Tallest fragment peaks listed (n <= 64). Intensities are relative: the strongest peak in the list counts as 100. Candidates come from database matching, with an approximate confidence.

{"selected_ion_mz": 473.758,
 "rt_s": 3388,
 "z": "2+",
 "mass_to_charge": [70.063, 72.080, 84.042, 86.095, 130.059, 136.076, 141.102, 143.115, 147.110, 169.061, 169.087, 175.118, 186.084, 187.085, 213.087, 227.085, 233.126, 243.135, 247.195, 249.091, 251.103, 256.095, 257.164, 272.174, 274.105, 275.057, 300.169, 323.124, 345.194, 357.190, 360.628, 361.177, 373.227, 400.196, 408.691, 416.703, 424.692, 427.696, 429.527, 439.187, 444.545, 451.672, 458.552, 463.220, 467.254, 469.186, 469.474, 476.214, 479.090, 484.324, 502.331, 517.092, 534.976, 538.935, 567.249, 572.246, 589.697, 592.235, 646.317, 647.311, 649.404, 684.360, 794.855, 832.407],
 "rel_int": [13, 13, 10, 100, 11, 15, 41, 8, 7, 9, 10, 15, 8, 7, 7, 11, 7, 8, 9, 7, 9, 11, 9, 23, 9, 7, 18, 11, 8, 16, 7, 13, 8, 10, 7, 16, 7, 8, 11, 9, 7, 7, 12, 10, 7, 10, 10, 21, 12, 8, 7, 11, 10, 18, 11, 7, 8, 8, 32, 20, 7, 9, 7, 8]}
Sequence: EAFDVIPR, probability 90%
Mods: none
Monoisotopic mass: 945.4920 Da
Bonds covered: 3 of 7
Observed mass: 945.501 Da
Stretches of unproven order: E1-D4, V5-I6
Ions assigned:
mz,ion
70.063,immonium P
72.080,immonium V
86.095,immonium L/I
175.118,y1
272.174,y2
484.324,y4

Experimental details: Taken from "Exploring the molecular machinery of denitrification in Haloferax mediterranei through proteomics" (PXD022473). Origin (species): Haloferax mediterranei ATCC 33500. The peptides result from digestion with trypsin. These are CID spectra.